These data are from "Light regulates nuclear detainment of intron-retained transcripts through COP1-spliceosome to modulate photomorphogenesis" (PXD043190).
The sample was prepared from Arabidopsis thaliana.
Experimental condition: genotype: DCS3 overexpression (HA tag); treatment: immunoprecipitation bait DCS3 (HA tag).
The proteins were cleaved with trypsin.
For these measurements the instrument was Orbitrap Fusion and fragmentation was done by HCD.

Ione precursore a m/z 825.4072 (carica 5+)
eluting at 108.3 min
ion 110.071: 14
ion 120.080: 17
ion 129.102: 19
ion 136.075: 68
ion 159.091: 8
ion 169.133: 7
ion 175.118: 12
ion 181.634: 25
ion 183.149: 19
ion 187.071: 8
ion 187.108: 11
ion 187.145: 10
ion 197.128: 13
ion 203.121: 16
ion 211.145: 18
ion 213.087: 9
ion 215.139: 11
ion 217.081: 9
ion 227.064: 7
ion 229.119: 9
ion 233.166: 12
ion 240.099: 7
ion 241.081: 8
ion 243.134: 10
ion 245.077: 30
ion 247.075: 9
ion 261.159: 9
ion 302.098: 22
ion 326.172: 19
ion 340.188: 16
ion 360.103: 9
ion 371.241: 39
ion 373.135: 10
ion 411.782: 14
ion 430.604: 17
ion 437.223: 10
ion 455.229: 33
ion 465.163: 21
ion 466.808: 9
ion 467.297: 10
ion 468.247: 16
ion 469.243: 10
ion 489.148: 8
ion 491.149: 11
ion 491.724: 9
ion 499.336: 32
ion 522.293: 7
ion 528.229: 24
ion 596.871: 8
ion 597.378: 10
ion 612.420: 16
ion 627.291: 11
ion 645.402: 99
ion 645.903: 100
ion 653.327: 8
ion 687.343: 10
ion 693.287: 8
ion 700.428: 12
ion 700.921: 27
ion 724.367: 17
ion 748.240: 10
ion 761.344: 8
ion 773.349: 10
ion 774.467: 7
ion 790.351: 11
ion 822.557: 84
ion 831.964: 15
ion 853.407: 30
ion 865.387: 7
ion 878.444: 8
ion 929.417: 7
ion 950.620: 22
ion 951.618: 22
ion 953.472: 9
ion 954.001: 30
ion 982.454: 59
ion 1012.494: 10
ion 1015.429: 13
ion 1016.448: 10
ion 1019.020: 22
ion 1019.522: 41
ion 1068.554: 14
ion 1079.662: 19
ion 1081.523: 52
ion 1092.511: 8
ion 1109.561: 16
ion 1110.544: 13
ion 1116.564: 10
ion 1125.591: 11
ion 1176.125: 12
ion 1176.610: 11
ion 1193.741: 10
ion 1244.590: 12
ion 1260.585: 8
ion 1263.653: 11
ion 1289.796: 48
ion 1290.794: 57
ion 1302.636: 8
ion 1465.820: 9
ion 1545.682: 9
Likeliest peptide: KYYPTAEEVYGEDVETLVMDEDEQPLEQPIIKPVR (high)
Calculated monoisotopic mass: 4122.0031 Da; Precursor error: -0.8 ppm; Bond coverage: 19 of 34; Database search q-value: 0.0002; Neutral mass: 4122.000 Da; Stretches of unproven order: K1-Y3, P4-T5, G11-D13, V14-L17, M19-Q24, P29-I30, P33-V34
Annotation:
mz,ion
645.903,y11^2 isotope
645.402,y11^2
822.557,y7
136.075,immonium Y
982.454,b8
1290.794,y11 isotope
1081.523,b9
1289.796,y11
1019.522,y17^2 isotope
371.241,y3
455.229,b3
499.336,y4
245.077,int(ED)
853.407,b7
700.921,y12-NH3^2
528.229,int(PTAEE)
302.098,int(GED)
951.618,y8 isotope
950.620,y8
1019.020,y17^2
465.163,int(YGED)
1079.662,y9
183.149,int(PL-CO)
211.145,int(PL)
724.367,b6
430.604,y11^3
612.420,y5
468.247,int(EQPL)
340.188,int(PLE)
1068.554,y18^2
411.782,y7^2
197.128,int(PV)
175.118,y1
700.428,y12-H2O^2
1244.590,b10
491.149,int(MDED)
215.139,int(TL)
597.378,y10^2 isotope
187.145,int(TL-CO)
243.134,int(LE)
437.223,b3-H2O
467.297,y8-NH3^2
373.135,int(DEQ)
773.349,b13^2
247.075,int(MD)
229.119,int(EV)
1545.682,b13
491.724,b8^2
217.081,int(ED-CO)
360.103,int(DED)
653.327,b5
489.148,int(DEDE)
187.071,int(GE)
596.871,y10^2
227.064,int(ED-H2O)
169.133,int(PV-CO)
929.417,b16-NH3^2